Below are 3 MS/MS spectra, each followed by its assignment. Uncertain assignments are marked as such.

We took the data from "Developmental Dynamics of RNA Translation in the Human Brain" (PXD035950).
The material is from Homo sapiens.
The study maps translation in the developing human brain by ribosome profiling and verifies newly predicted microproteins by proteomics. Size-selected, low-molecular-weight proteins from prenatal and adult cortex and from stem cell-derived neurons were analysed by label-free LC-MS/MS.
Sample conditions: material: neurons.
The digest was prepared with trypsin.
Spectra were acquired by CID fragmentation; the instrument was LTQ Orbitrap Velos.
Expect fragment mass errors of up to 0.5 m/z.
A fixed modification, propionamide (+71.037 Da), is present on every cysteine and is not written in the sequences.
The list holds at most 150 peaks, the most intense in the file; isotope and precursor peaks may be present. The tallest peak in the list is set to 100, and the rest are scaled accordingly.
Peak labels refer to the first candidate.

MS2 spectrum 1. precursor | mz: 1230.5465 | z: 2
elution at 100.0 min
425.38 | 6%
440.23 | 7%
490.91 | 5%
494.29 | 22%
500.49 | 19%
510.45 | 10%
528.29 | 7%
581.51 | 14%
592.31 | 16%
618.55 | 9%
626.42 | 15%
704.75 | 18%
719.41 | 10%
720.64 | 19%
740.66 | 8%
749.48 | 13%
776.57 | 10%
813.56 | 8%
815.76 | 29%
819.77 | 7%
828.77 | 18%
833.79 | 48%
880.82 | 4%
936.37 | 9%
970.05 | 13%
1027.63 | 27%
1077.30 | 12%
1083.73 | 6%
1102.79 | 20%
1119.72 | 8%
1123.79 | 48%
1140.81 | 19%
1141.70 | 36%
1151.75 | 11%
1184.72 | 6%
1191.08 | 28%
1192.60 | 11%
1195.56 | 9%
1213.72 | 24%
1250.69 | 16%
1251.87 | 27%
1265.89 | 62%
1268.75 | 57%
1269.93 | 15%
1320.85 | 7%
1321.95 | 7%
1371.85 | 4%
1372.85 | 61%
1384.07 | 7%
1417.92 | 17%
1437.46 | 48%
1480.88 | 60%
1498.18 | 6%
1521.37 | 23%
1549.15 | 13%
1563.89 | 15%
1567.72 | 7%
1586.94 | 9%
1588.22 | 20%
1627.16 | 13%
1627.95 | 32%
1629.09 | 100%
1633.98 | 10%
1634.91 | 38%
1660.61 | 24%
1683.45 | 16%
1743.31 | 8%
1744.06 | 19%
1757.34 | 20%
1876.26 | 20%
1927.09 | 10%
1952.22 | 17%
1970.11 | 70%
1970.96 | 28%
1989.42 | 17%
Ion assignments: 719.41 (y7) | 1192.60 (y11) | 1320.85 (y12 +Q) | 1633.98 (y15 +AEL) | 500.49 (b5) | 1027.63 (b10) | 1140.81 (b11 +L) | 1268.75 (b12 +Q) | 1627.95 (b15 +DMI) | 1970.11 (b18 +NEV) | 1250.69 (b12-H2O) | 1269.93 (b12 M+1) | 1321.95 (y12 M+1) | 1970.96 (b18 M+1)
Top candidate: SLGQNPTEAELQDMINEVDADGN
Chance of being right: 0.75
Other candidates: nothing close

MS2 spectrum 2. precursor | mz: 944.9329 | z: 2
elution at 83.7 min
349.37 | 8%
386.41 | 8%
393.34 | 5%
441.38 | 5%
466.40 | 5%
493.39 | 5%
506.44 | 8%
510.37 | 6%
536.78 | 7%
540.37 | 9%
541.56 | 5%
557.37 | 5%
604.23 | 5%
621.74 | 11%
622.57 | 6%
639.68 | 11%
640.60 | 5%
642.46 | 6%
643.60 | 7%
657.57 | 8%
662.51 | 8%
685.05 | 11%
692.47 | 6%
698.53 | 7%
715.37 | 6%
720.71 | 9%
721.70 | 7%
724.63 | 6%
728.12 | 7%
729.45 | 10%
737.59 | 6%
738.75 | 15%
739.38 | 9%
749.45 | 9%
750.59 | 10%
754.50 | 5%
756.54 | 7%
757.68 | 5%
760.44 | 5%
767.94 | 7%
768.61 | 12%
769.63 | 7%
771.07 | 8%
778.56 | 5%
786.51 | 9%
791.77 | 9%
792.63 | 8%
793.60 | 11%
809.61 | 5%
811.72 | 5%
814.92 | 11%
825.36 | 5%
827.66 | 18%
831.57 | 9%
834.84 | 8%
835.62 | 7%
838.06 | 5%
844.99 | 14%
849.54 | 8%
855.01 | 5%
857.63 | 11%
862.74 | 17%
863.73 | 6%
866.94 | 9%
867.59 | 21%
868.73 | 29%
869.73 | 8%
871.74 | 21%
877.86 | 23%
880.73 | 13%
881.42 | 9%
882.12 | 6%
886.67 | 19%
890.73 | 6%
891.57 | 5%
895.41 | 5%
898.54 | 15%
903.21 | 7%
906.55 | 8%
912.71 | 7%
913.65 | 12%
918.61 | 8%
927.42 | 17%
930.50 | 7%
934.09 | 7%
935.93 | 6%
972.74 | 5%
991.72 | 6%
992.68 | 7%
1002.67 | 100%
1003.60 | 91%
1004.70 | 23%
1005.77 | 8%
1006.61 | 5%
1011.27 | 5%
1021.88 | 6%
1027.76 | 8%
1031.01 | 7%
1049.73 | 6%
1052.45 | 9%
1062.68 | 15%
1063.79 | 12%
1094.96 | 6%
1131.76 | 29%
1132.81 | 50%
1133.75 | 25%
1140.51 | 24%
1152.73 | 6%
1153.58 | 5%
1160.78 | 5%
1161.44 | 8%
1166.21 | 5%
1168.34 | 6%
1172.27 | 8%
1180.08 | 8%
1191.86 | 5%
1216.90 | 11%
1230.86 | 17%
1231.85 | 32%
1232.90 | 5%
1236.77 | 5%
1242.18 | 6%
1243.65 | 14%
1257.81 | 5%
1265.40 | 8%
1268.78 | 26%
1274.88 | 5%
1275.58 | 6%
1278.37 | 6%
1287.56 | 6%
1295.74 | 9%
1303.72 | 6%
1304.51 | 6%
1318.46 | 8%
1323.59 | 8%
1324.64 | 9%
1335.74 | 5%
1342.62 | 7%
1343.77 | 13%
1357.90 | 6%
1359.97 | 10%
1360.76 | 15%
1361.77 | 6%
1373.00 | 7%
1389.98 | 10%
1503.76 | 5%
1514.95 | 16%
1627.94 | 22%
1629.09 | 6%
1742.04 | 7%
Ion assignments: 506.44 (y4) | 749.45 (y6 +QD) | 862.74 (y7 +L) | 991.72 (y8 +E) | 1062.68 (y9 +A) | 1389.98 (y12 +PTE) | 1503.76 (y13 +N) | 386.41 (b4) | 698.53 (b7 +NPT) | 827.66 (b8 +E) | 898.54 (b9 +A) | 1027.76 (b10 +E) | 1268.78 (b12 +LQ) | 1514.95 (b14 +DM) | 1627.94 (b15 +I) | 1742.04 (b16 +N) | 809.61 (b8-H2O) | 880.73 (b9-H2O) | 863.73 (y7 M+1) | 1063.79 (y9 M+1) | 1629.09 (b15 M+1)
Top candidate: SLGQNPTEAELQDMINE
Chance of being right: 0.90
Other candidates: nothing close

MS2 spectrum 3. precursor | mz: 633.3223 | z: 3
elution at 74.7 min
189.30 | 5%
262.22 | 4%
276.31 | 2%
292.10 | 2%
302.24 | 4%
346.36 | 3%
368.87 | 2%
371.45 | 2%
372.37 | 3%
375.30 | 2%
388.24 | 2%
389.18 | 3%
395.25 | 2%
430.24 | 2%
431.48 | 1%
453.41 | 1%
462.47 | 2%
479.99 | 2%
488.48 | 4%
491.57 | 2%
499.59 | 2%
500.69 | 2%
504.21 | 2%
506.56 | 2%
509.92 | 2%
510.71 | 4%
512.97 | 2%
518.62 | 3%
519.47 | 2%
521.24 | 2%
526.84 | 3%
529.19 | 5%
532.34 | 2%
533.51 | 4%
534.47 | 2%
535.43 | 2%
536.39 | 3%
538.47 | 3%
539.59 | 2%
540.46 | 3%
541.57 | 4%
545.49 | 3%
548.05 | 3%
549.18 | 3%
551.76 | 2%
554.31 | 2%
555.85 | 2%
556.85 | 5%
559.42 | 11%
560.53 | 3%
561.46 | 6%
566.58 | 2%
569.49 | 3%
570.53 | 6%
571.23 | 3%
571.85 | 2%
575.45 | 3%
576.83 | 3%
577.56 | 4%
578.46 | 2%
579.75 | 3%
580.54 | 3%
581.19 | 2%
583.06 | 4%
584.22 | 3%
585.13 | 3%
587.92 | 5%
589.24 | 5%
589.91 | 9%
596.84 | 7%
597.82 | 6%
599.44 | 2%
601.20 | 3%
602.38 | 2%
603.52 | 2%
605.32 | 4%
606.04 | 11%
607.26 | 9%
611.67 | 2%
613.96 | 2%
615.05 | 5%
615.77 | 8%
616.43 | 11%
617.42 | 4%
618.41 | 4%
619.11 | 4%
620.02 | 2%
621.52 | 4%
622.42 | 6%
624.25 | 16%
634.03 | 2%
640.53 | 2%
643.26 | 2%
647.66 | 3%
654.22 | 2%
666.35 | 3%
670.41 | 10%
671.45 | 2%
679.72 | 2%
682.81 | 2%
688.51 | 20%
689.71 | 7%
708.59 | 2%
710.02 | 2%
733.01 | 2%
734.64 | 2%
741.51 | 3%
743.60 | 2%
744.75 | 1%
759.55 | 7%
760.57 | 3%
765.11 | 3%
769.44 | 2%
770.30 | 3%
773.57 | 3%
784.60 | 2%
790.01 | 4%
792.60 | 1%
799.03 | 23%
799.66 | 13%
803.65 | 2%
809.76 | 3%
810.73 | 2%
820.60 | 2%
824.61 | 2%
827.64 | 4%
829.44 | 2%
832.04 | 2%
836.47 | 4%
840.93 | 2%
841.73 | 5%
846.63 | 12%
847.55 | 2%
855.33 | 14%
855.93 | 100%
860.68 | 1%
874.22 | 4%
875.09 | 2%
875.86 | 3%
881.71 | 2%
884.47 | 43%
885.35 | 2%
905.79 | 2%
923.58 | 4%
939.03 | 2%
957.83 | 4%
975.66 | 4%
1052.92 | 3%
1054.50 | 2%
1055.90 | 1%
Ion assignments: 189.30 (y2 +GL) | 302.24 (y3 +I) | 559.42 (y5 +KE) | 688.51 (y6 +E) | 759.55 (y7 +A) | 846.63 (y8 +S) | 975.66 (y9 +E) | 622.42 (b6) | 923.58 (b9 +DSV) | 606.04 (b12++ +ESA) | 670.41 (b13++ +E) | 799.03 (b15++ +KE) | 855.33 (b16++ +I) | 741.51 (y7-H2O) | 560.53 (y5 M+1) | 760.57 (y7 M+1) | 847.55 (y8 M+1)
Top candidate: NIIHGSDSVESAEKEIGL
Chance of being right: 0.85
Other candidates: nothing close